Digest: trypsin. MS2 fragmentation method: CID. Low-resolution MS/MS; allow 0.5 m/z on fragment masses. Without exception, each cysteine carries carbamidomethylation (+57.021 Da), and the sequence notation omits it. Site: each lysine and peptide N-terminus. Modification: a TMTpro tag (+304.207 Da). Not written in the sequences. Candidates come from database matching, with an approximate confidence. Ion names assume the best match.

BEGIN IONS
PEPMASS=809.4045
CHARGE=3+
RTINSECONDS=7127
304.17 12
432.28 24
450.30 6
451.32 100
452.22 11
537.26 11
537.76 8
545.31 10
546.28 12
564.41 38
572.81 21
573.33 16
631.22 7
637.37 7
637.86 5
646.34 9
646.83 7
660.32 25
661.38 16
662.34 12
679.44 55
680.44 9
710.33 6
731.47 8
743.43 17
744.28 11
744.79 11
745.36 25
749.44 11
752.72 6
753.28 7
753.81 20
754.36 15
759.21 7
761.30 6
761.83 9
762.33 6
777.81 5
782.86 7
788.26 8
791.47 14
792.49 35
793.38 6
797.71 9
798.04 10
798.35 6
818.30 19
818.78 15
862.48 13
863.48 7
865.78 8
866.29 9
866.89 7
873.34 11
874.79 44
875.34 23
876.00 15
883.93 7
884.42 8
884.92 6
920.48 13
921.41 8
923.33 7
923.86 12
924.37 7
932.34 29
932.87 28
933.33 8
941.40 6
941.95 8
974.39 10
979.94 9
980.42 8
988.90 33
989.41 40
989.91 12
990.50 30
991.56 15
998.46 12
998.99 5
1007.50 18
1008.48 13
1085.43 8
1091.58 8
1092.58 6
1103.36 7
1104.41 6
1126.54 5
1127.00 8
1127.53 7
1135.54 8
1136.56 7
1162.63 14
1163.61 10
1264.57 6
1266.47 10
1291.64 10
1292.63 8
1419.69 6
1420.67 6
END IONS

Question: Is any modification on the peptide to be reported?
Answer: Yes. Modification entry: oxidation on M13.

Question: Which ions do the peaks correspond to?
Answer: 874.79: b13-H2O²⁺ or y15-NH3²⁺; 988.90: b15-H2O²⁺; 660.32: y5; 432.28: y3; 753.81: b11²⁺; 1007.50: y8; 1162.63: b8; 862.48: b5; 1008.48: y8 iso1; 920.48: y7; 998.46: b15²⁺; 304.17: y2; 749.44: b4; 1291.64: b9; 545.31: y4; 1163.61: b8 iso1; 646.34: b9²⁺; 941.95: b14²⁺; 1091.58: b7; 1292.63: b9 iso1; 731.47: b4-H2O; 1127.00: b17²⁺; 1135.54: y9; 921.41: y7 iso1; 637.37: b9-H2O²⁺; 782.86: y13²⁺; 863.48: b5 iso1; 883.93: b13²⁺; 1136.56: y9 iso1; 1092.58: b7 iso1; 1264.57: y10; 1420.67: b10 iso1; 1419.69: b10

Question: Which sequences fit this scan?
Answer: DLESLQTAEQSLM[Oxidation]DLQER (secure)

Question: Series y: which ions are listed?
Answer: y2, y3, y4, y5, y7, y8, y9, y10 and y13.

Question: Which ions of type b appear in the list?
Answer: b4, b5, b7, b8, b9, b10, b11, b13, b14, b15 and b17.

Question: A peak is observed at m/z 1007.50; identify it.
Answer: The ion observed at m/z 1007.50 is y8. It represents the last 8 residues (SLMDLQER), charge 1+.